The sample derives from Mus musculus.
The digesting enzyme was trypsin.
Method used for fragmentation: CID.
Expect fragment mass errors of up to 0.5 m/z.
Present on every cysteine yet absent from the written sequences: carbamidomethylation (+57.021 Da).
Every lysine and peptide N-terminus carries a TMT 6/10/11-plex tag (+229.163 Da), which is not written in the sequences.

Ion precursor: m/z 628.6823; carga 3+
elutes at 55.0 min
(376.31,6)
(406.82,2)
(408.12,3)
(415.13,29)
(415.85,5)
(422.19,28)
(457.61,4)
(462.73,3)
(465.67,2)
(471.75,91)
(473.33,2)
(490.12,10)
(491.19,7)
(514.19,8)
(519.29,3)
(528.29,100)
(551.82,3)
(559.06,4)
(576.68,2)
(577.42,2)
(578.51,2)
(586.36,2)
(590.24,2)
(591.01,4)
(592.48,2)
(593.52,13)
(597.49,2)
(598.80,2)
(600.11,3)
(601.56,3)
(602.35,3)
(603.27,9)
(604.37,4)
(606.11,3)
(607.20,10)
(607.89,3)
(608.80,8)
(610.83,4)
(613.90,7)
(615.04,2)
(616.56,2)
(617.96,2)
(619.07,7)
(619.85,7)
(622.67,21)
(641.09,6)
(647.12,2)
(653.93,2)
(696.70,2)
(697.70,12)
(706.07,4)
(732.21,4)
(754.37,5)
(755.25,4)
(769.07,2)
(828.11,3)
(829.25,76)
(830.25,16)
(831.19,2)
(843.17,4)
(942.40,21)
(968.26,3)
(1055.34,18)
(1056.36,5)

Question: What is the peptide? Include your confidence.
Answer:
  MTEDHVLPELNK	confident, 99%

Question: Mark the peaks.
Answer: y5++ 415.13, b5++ 422.19, y6++ or b6++ 471.75, y2+ 490.12, b7++ 528.29, b8++ 576.68, y3+ 603.27, y3+ isotope 604.37, parent-H2O+++ 622.67, b10++ 697.70, b4+ 706.07, y4+ 732.21, y5+ 829.25, y5+ isotope 830.25, b5+ 843.17, y6+ 942.40, b7+ 1055.34, b7+ isotope 1056.36

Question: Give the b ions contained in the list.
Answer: b4, b5, b7, b8 and b10.

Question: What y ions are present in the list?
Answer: y2, y3, y4, y5 and y6.